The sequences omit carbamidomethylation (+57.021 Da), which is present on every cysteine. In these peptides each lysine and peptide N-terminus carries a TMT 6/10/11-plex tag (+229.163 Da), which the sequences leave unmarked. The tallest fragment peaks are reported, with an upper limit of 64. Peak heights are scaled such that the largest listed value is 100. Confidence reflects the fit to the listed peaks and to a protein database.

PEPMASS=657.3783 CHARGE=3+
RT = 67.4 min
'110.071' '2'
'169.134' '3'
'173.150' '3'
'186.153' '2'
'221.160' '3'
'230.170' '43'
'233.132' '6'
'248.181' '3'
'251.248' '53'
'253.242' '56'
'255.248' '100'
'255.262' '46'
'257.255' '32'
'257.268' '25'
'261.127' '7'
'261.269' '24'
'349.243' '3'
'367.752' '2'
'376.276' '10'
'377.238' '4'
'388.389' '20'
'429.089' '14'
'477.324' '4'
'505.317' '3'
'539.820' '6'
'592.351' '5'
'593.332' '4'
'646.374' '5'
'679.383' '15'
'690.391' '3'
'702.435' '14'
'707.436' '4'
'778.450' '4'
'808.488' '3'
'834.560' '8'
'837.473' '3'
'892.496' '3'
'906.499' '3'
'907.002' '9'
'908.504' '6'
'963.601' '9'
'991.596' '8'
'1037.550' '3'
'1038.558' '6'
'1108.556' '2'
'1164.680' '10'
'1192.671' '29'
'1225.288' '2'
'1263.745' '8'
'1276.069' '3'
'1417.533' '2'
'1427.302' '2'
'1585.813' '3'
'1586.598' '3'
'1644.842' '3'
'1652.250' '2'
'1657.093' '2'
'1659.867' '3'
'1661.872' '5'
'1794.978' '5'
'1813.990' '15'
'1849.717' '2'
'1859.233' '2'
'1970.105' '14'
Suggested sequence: FKQESNVSSEK, probable, 90%
Formula: C78[13C]12H147N18[15N]3O27; Share of listed intensity explained: 26%; Bonds covered: 9 of 10; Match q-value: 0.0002; Protein match: Pinin (A0A3Q2CB64); Position in protein: 160-170; Taxon: Cyprinodon variegatus; Measured neutral mass: 1969.113 Da
Interpreted peaks:
| m/z | ion |
|---|---|
| 376.276 | y1 |
| 505.317 | y2 |
| 592.351 | y3 |
| 679.383 | y4 |
| 778.450 | y5 |
| 892.496 | y6 |
| 377.238 | b1 |
| 367.752 | b2++ |
| 991.596 | b4 |
| 539.820 | b5++ |
| 1192.671 | b6 |
| 646.374 | b7++ |
| 349.243 | a1 |
| 834.560 | a3 |
| 963.601 | a4 |
| 1164.680 | a6 |
| 1970.105 | prec |
| 230.170 | tag ion |

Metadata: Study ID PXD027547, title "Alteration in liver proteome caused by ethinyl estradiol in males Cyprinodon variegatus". In terms of species, the sample is from Cyprinodon variegatus. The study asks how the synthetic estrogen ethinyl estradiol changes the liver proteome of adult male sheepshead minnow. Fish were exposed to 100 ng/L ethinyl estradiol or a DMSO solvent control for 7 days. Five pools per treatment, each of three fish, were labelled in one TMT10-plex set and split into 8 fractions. Liver proteins extracted in urea/thiourea/CHAPS by sonication, acetone precipitated, trypsin digested, TMT10-plex labelled, pooled, high-pH reversed-phase fractionated into 8 fractions; nanoLC (EASY-nLC) ESI-MS/MS on LTQ Orbitrap Elite. Sample conditions: run type: fraction series; material: liver; sex: male; TMT mix: 5 ethinyl estradiol 100 ng/L pools and 5 solvent control (DMSO) pools; time: 7 days exposure. Cleaved with trypsin. The instrument used was LTQ Orbitrap Elite.